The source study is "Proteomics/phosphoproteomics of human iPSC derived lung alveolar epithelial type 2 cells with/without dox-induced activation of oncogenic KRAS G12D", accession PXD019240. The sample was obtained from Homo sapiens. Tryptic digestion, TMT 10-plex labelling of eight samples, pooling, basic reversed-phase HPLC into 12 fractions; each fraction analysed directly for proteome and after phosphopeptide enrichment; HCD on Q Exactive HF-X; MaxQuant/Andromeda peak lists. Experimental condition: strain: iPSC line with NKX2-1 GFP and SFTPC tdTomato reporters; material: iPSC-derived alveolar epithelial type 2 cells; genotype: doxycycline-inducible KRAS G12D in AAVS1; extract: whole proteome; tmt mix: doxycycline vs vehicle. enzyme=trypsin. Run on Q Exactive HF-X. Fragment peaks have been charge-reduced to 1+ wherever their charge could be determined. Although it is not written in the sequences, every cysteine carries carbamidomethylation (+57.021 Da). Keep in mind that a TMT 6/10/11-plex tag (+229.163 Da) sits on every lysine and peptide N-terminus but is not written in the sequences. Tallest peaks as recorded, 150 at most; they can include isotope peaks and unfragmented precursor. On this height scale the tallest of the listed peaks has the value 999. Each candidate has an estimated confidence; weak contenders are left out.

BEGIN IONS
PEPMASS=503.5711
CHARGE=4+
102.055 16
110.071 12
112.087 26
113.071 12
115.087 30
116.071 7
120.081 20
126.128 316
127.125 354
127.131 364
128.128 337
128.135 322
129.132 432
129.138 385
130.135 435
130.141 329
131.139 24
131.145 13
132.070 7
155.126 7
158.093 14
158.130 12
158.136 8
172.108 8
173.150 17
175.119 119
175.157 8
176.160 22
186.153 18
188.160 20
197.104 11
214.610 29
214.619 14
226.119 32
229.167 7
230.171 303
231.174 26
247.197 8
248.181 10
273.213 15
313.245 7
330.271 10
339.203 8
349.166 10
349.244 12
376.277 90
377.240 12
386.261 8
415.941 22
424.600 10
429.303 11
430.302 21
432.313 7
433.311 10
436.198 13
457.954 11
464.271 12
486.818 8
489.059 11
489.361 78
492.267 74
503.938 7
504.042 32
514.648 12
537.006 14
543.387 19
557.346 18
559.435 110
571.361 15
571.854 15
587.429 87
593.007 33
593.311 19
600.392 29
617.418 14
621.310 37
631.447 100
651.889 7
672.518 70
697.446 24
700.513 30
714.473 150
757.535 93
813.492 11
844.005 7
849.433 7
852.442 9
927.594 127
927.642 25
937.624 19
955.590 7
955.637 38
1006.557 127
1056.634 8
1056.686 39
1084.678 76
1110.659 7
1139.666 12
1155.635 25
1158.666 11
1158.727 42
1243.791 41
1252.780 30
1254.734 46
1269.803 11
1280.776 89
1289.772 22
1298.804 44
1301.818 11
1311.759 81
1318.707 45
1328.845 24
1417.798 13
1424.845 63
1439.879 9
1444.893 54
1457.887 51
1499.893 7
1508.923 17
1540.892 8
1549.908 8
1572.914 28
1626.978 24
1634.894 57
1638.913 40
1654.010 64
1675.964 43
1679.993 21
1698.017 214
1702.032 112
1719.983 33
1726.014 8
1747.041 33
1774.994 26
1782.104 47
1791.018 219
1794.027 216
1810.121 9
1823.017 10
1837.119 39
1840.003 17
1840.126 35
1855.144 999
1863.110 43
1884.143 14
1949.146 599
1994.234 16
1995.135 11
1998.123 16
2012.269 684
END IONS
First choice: KLGPTEGRPQLK [firm, 99%]
Mods: only the fixed ones | Formula: C82[13C]12H162N21[15N]3O23 | Precursor error: -0.3 ppm | Species: Homo sapiens | Neutral mass: 2010.255 Da | Order not fixed by the main ion series: P4-T5, G7-R8
Assigned peaks: 376.277 -> y1, 489.361 -> y2, 617.418 -> y3, 714.473 -> y4, 927.594 -> y6, 1056.634 -> y7, 1254.734 -> y9, 1311.759 -> y10, 1424.845 -> y11, 587.429 -> b1, 700.513 -> b2, 757.535 -> b3, 955.637 -> b5, 1084.678 -> b6, 600.392 -> y3-NH3, 697.446 -> y4-NH3, 1139.666 -> y8-H2O, 937.624 -> b5-H2O, 1280.776 -> b8-NH3, 559.435 -> a1, 672.518 -> a2, 927.642 -> a5, 1056.686 -> a6, 102.055 -> E immonium, 112.087 -> R-NH3 immonium, 230.171 -> cleaved tag, 126.128 -> reporter ion, 127.125 -> reporter ion, 127.131 -> reporter ion, 128.128 -> reporter ion, 128.135 -> reporter ion, 129.132 -> reporter ion, 129.138 -> reporter ion, 130.135 -> reporter ion, 130.141 -> reporter ion, 131.139 -> reporter ion, 131.145 -> reporter ion, 231.174 -> cleaved tag 13C